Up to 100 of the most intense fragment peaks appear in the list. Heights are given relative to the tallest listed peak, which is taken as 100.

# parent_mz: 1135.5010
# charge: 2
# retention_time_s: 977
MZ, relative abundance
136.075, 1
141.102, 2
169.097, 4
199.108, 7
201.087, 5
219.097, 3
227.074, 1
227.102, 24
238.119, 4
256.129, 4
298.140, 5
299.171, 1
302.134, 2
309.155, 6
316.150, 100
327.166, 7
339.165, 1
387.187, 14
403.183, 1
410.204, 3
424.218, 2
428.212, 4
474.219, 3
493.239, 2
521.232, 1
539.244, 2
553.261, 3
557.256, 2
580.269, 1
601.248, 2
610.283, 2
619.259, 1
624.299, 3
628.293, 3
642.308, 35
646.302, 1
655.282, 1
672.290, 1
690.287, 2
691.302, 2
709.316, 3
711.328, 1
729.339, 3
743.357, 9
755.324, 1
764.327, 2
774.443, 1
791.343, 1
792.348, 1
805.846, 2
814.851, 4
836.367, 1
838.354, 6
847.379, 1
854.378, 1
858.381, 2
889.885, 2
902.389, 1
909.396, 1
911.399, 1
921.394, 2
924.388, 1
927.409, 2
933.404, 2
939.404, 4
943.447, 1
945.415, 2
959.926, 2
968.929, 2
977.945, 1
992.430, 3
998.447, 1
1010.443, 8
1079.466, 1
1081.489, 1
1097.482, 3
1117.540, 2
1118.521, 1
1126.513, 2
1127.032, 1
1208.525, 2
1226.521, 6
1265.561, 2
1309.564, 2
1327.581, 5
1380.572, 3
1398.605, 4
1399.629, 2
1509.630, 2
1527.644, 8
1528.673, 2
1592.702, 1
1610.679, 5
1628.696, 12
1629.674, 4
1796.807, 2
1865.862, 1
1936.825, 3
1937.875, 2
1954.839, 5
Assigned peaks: y2 at 219.097; y3 at 316.150; y4 at 387.187; y5 at 474.219; y7 at 642.308; y8 at 743.357; y10 at 943.447; b4 at 493.239; b5 at 580.269; b6 at 709.316; b7 at 838.354; b8 at 939.404; b9 at 1010.443; b10 at 1097.482; b11 at 1226.521; b12 at 1327.581; b13 at 1398.605; b14 at 1527.644; b14(2+) at 764.327; b15 at 1628.696; b15(2+) at 814.851; b17 at 1796.807; b19 at 1954.839; y2-18 at 201.087; y3-18 at 298.140; y7-18 at 624.299; y9-18 at 854.378; b6-18 at 691.302; b8-18 at 921.394; b9-18 at 992.430; b10-18 at 1079.466; b12-18 at 1309.564; b12-18(2+) at 655.282; b13-18 at 1380.572; b14-18 at 1509.630; b14-18(2+) at 755.324; b15-18 at 1610.679; b15-18(2+) at 805.846; b17-18(2+) at 889.885; b18-18(2+) at 933.404; b19-18 at 1936.825; b19-18(2+) at 968.929; PA-28 internal at 141.102; PA internal at 169.097; TP internal at 199.108; PE internal at 227.102; PAS-18 internal at 238.119; PAS internal at 256.129; ETA internal at 302.134; PASA internal at 327.166; TAET internal at 403.183; PASAP internal at 424.218; PASAPE internal at 553.261; Y immonium at 136.075
Call: YSNKSEETASETAETPASAPEA
Confidence: confident, 99%
Molecular formula: C93H144N24O42; Monoisotopic mass: 2268.9870 Da; Error: +0.2 ppm; Explained intensity: 81%; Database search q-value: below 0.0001; Taxon: Akkermansia muciniphila; Order not shown by the fragments: Y1-K4, P16-A17, E21-A22

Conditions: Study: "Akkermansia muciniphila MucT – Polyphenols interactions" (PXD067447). Sample organism: Akkermansia muciniphila ATCC BAA-835. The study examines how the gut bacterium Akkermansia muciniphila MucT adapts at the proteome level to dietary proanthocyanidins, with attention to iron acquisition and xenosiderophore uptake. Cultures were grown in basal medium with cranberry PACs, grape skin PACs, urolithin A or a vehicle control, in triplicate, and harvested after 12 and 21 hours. Protein cleavage by trypsin. The spectra come from Orbitrap Exploris 480, and fragmentation was by HCD.